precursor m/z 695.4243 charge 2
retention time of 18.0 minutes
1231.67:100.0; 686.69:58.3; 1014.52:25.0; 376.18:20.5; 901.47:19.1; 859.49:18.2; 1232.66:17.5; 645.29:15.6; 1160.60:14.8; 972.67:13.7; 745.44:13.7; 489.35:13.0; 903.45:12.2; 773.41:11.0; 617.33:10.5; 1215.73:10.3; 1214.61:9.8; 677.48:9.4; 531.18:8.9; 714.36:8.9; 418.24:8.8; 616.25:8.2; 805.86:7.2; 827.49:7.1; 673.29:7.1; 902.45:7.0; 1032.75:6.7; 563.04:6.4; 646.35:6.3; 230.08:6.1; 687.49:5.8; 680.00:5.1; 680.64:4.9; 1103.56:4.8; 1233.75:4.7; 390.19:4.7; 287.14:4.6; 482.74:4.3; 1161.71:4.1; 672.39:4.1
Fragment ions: 376.18 -> y1 +K[TMT6plex], 489.35 -> y2 +L, 617.33 -> y3 +Q, 745.44 -> y4 +Q, 859.49 -> y5 +N, 972.67 -> y6 +L, 1103.56 -> y7 +M, 287.14 -> b1 +[TMT6plex]-G, 418.24 -> b2 +M, 531.18 -> b3 +L, 645.29 -> b4 +N, 773.41 -> b5 +Q, 901.47 -> b6 +Q, 1014.52 -> b7 +L, 390.19 -> a2, 686.69 -> prec-H2O++, 646.35 -> b4 13C, 902.45 -> b6 13C
Sequence: [TMT6plex]-GMLNQQLK[TMT6plex] 0.99
Mods: a TMT 6/10/11-plex tag on the N-terminus and a TMT 6/10/11-plex tag on K8
Elemental formula: C55[13C]8H110N14[15N]2O16S
Error: +9.0 ppm
Protein: Uncharacterized protein YhhA (yhhA, P0ADX7)
Taxon: Escherichia coli

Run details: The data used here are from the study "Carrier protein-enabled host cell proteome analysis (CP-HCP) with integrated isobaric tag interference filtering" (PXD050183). Sample species: Escherichia coli. Sample conditions: strain: DH5-alpha; material: cell lysate digest; medium: LB broth. Digestion of the proteins employed trypsin. Fragmentation by CID; spectra measured on Orbitrap Fusion. Fragment tolerance: 0.5 m/z.